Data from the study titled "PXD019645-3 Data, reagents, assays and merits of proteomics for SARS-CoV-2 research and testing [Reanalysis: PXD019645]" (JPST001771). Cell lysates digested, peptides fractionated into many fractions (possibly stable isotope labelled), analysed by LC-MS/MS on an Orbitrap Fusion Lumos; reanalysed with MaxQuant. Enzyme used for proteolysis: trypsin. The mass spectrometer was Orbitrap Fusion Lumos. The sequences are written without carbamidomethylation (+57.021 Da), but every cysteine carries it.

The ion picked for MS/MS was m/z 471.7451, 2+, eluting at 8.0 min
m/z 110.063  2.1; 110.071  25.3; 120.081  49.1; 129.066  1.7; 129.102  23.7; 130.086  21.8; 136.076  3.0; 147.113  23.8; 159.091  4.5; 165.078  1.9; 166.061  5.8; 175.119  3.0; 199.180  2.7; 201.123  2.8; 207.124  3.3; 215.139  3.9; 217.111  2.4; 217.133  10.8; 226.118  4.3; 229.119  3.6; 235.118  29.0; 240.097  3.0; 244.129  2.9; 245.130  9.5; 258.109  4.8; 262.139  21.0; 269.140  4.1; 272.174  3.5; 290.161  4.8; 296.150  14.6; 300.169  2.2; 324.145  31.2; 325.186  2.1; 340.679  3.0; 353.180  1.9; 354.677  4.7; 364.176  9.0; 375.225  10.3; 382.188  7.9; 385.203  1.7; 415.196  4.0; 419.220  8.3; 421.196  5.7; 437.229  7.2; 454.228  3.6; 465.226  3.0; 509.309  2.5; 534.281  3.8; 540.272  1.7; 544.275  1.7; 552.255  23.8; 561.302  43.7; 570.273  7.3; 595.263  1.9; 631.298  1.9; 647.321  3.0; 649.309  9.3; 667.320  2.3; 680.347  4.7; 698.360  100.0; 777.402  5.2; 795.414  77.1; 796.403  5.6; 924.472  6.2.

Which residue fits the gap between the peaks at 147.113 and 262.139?
The residue matching the gap of 115.026 is aspartate (D), residue mass 115.027.

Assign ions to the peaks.
147.113 is y1; 262.139 is y2; 375.225 is y3; 561.302 is y4; 698.360 is y5; 795.414 is y6; 245.130 is b2; 382.188 is b3; 129.102 is y1-H2O; 130.086 is y1-NH3; 244.129 is y2-H2O; 544.275 is y4-NH3; 680.347 is y5-H2O; 340.679 is y5-H2O++; 777.402 is y6-H2O; 364.176 is b3-H2O; 217.133 is a2; 201.123 is internal LD-CO; 207.124 is internal PH-CO; 229.119 is internal LD; 235.118 is internal PH; 272.174 is internal WL-CO; 296.150 is internal HW-CO; 300.169 is internal WL; 324.145 is internal HW; 415.196 is internal WLD; 421.196 is internal PHW; 437.229 is internal HWL; 534.281 is internal PHWL; 552.255 is internal HWLD; 649.309 is internal PHWLD; 110.071 is imm. H; 120.081 is imm. F; 159.091 is imm. W

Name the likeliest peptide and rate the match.
1) FPHWLDK (99%)

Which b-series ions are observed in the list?
b2 and b3.

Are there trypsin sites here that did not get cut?
Count: 0.